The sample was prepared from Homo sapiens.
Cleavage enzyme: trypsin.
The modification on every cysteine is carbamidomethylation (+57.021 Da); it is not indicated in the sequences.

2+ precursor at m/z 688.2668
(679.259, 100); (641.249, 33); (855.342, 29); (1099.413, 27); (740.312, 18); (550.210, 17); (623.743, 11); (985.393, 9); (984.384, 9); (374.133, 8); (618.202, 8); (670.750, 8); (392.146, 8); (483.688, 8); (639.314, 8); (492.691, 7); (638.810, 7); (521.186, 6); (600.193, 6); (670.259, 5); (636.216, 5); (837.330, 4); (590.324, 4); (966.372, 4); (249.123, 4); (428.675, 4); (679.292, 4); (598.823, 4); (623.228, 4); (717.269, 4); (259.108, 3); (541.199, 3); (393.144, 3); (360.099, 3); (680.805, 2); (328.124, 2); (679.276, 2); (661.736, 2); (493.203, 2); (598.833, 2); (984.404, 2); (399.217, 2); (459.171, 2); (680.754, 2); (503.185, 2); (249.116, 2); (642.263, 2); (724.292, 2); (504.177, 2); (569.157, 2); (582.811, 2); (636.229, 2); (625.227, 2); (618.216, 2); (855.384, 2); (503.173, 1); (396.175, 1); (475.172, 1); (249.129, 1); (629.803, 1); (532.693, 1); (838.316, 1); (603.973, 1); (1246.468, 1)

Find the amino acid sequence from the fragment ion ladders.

The precursor, m/z 688.2668 with charge state 2+, has neutral mass 1374.519 Da.

y series, C-terminal residue first, counted from water plus a proton (19.018):
y 641.249: +622.231 = a gap, left open
y 740.312: +99.063 = V
y 855.342: +115.030 = D
y 984.384: +129.042 = E
y 1099.413: +115.029 = D
y 1246.468: +147.055 = F
Remainder from the last y ion to MH+: 129.06 = E

For the b series, read from the N-terminus and start from a proton (1.007):
b 392.146: +391.139 = a gap, left open
b 521.186: +129.040 = E
b 636.216: +115.030 = D

So far the sequence reads EFDEDV[622.231 Da], with masses in place of the unread parts.

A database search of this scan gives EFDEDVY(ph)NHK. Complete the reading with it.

622.231: Y(ph)NHK, 622.226 by calculation
Its calculated mass is 1374.513 Da, and the precursor gives 1374.519.

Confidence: 0.99
Interpreted peaks: 249.123 is a2; 259.108 is b2-H2O; 374.133 is b3-H2O; 392.146 is b3; 459.171 is int DEDV; 483.688 is y7-H2O^2+; 492.691 is y7^2+; 503.173 is b4-H2O; 521.186 is b4; 541.199 is y8-H2O^2+; 550.210 is y8^2+; 618.202 is b5-H2O; 623.743 is y9^2+; 636.216 is b5; 641.249 is y4; 679.259 is precursor-H2O^2+; 717.269 is b6-H2O; 740.312 is y5; 837.330 is y6-H2O; 838.316 is y6-NH3; 855.342 is y6; 966.372 is y7-H2O; 984.384 is y7; 985.393 is y7 13C; 1099.413 is y8; 1246.468 is y9